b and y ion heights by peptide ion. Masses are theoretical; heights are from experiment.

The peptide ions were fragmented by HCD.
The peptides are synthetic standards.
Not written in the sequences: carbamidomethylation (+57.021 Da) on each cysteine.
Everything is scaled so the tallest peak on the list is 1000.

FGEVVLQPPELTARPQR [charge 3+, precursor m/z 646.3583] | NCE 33
```text
582.828=1000 = y10(2+)
703.399=550 = y12(2+)
752.933=470 = y13(2+)
334.140=300 = b3
646.857=280 = y11(2+)
205.097=160 = b2
433.208=140 = b4
802.468=140 = y14(2+)
534.301=70 = y9(2+)
895.500=50 = y16(2+)
175.119=40 = y1
532.277=40 = b5
1164.648=40 = y10
400.230=30 = y3
421.254=30 = y7(2+)
866.989=30 = y15(2+)
645.361=20 = b6
1067.596=20 = y9
```

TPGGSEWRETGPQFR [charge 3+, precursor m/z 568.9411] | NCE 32
```text
753.858=1000 = y13(2+)
802.384=210 = y14(2+)
725.347=180 = y12(2+)
588.799=150 = y9(2+)
199.108=40 = b2
696.836=40 = y11(2+)
175.119=30 = y1
653.320=30 = y10(2+)
547.299=20 = y4
604.320=20 = y5
705.368=20 = y6
834.410=20 = y7
```

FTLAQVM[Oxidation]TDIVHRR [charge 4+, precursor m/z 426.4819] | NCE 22
```text
522.274=1000 = y8(2+)
448.757=780 = y7(2+)
571.809=390 = y9(2+)
671.356=250 = y11(2+)
561.303=210 = b5
635.838=170 = y10(2+)
249.123=160 = b2
381.541=150 = y9(3+)
340.719=140 = y5(2+)
433.245=140 = b4
398.233=120 = y6(2+)
485.601=100 = y12(3+)
660.372=70 = b6
362.207=60 = b3
348.519=40 = y8(3+)
447.907=40 = y11(3+)
424.228=30 = y10(3+)
175.119=20 = y1
519.284=20 = y13(3+)
299.507=10 = y7(3+)
```

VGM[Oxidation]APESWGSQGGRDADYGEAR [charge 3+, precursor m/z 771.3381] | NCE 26
```text
969.422=1000 = y18(2+)
1004.941=270 = y19(2+)
304.133=160 = b3
375.170=130 = b4
719.819=100 = y14(2+)
856.375=100 = y16(2+)
595.283=70 = y5
812.859=70 = y15(2+)
920.896=50 = y17(2+)
246.156=40 = y2
1106.969=40 = y21(2+)
781.348=20 = y7
1078.458=20 = y20(2+)
157.097=10 = b2
583.763=10 = y11(2+)
601.265=10 = b6
691.308=10 = y13(2+)
```

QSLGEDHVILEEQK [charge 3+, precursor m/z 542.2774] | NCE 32
```text
648.825=1000 = y11(2+)
759.425=500 = y6
646.341=350 = y5
147.113=310 = y1
858.493=210 = y7
705.367=200 = y12(2+)
533.257=170 = y4
275.171=160 = y2
555.793=140 = y9(2+)
498.280=130 = y8(2+)
748.883=130 = y13(2+)
216.098=110 = b2
386.203=110 = b4
620.314=100 = y10(2+)
404.214=90 = y3
611.309=70 = b11(2+)
515.246=60 = b5
```

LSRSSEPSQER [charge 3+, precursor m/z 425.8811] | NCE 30
```text
616.305=1000 = y5
519.252=860 = y4
660.331=830 = b6
308.656=700 = y5(2+)
581.776=420 = y10(2+)
432.220=330 = y3
531.289=240 = b5
175.119=160 = y1
304.162=90 = y2
330.669=60 = b6(2+)
538.260=50 = y9(2+)
357.224=40 = b3
379.196=40 = b7(2+)
444.257=40 = b4
460.209=30 = y8(2+)
201.123=20 = b2
422.712=20 = b8(2+)
266.148=10 = b5(2+)
```

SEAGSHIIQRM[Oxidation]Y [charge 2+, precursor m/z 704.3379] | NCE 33
```text
726.360=1000 = y5
217.082=750 = b2
569.231=750 = b6
839.444=643 = y6
596.301=631 = y10(2+)
682.315=619 = b7
488.755=488 = y7(2+)
613.276=488 = y4
540.283=345 = b10(2+)
976.503=286 = y7
795.400=274 = b8
560.782=250 = y9(2+)
485.218=238 = y3
613.801=190 = b11(2+)
288.119=179 = b3
532.271=167 = y8(2+)
923.458=131 = b9
1120.557=119 = y9
1191.594=119 = y10
1063.535=107 = y8
345.140=83 = b4
432.173=71 = b5
660.822=60 = y11(2+)
329.117=48 = y2
182.081=36 = y1
1079.559=36 = b10
420.226=12 = y6(2+)
```

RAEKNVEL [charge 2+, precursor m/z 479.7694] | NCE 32
```text
599.326=1000 = b5
485.283=829 = b4
357.188=714 = b3
349.701=686 = b6(2+)
414.222=686 = b7(2+)
698.394=686 = b6
300.167=329 = b5(2+)
132.102=314 = y1
827.437=271 = b7
228.146=157 = b2
261.145=143 = y2
```

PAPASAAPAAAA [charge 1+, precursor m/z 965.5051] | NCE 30
```text
495.256=1000 = b6
471.256=610 = y6
566.293=420 = b7
424.219=350 = b5
797.415=240 = y10
805.420=200 = b10
734.383=190 = b9
266.150=160 = b3
663.346=140 = b8
169.097=120 = b2
542.293=120 = y7
876.457=110 = b11
337.187=80 = b4
400.219=50 = y5
161.092=20 = y2
```